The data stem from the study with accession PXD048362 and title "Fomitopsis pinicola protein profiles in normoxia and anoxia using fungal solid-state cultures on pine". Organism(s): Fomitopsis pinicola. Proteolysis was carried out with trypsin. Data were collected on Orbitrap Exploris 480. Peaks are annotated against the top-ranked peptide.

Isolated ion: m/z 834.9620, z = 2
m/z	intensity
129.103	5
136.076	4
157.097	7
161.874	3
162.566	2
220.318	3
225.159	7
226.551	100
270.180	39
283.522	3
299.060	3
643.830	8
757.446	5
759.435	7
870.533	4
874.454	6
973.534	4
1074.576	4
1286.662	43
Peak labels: y7+ (759.435) | y8+ +D (874.454) | y9+ +V (973.534) | y10+ +T (1074.576) | y12+ +PD (1286.662) | y12++ (643.830) | b2+ +GV (157.097) | b3+ +L (270.180) | a2+ (129.103)
Matches:
* GVLIPDTVDEAITGLR (probable)
Molecular formula: C73H125N19O25; Calculated monoisotopic mass: 1667.9094 Da; Precursor error: +0.0 ppm; Share of listed intensity explained: 48%; Bonds covered: 7 of 15; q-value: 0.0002